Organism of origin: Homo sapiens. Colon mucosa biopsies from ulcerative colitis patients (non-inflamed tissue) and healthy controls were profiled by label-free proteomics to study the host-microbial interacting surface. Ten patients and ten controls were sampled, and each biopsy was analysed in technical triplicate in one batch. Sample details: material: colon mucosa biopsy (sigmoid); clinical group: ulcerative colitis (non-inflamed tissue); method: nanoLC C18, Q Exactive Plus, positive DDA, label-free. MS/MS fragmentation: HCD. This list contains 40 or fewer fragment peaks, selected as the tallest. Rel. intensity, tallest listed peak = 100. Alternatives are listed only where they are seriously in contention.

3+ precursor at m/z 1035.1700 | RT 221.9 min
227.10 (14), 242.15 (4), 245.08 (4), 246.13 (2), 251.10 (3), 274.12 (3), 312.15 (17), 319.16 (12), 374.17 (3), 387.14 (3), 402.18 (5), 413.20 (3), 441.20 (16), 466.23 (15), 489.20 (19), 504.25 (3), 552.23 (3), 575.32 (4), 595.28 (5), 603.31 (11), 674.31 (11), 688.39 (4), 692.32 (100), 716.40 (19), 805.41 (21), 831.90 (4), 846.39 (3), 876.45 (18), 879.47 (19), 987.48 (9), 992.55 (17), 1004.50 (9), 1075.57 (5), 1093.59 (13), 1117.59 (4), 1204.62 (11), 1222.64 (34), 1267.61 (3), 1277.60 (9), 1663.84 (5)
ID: [Carbamyl]-AGGYEVIYLTEPVVEYC[Carbamidomethyl]IQALPEFDGK
How sure: good, 90%
Also possible: none
Mods: carbamylation on the N-terminus and carbamidomethylation on C17; Formula: C142H211N31O45S; Monoisotopic mass: 3102.4896 Da; Explained intensity: 56%; From protein: Putative endoplasmin-like protein (HSP90B2P, Q58FF3); Organism: Homo sapiens; Residues the ladder does not order: A1-Y16, D25-K27
Assignments: 227.10 [int. EP] | 242.15 [int. IQ] | 246.13 [int. C[Carbamidomethyl]I-CO] | 274.12 [int. C[Carbamidomethyl]I] | 319.16 [y3] | 374.17 [int. PEF] | 402.18 [int. C[Carbamidomethyl]IQ] | 466.23 [y4] | 489.20 [int. PEFD] | 595.28 [y5] | 674.31 [y6-H2O] | 692.32 [y6] | 805.41 [y7] | 876.45 [y8] | 987.48 [y9-NH3] | 1004.50 [y9] | 1117.59 [y10] | 1277.60 [y11]